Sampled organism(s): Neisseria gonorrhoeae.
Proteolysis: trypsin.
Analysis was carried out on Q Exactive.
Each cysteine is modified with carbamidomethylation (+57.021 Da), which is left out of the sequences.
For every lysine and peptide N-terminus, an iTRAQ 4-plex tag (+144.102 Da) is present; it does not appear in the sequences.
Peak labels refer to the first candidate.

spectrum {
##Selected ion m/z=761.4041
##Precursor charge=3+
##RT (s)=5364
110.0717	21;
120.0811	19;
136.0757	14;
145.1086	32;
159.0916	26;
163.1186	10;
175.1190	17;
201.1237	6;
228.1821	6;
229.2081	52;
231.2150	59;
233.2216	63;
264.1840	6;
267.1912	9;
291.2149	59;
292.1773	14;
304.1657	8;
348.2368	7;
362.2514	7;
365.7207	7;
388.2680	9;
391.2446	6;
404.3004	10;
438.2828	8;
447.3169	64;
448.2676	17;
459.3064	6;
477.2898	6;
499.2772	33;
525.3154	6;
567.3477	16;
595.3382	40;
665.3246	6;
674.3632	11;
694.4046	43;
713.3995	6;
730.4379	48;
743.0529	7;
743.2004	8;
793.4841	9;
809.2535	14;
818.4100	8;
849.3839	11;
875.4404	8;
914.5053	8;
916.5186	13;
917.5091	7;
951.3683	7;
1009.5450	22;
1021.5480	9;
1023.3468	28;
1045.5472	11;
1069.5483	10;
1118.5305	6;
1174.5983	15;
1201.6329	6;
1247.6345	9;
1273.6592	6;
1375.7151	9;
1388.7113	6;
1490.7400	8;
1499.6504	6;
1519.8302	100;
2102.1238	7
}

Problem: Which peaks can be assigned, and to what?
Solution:
175.1190 → y1 +R
447.3169 → y2 +K
730.4379 → y5 +PAD
365.7207 → y5^2
916.5186 → y6 +W
1045.5472 → y7 +E
1174.5983 → y8 +E
1273.6592 → y9 +V
1388.7113 → y10 +D
292.1773 → b1 +F
391.2446 → b2 +V
448.2676 → b3 +G
595.3382 → b4 +F
694.4046 → b5 +V
793.4841 → b6 +V
1009.5450 → b8 +TD
713.3995 → y5-NH3
264.1840 → a1
304.1657 → int VGF
120.0811 → imm F
159.0916 → imm W
145.1086 → cleaved tag

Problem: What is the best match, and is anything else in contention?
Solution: FVGFVVTDVEEWPADKR, probability 0.99

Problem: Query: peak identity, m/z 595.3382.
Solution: m/z 595.3382: b4, the first 4 residues (FVGF), charge 1+.

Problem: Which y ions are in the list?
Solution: y1, y2, y5, y6, y7, y8, y9 and y10.

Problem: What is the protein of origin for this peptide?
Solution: Dihydrolipoamide dehydrogenase (ESCNG_40110, A0AB74ER81), residues 119 to 135; number of other genes with the same peptide: 2.

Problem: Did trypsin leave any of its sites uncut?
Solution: Cleavage did not occur after K16; the total is 1.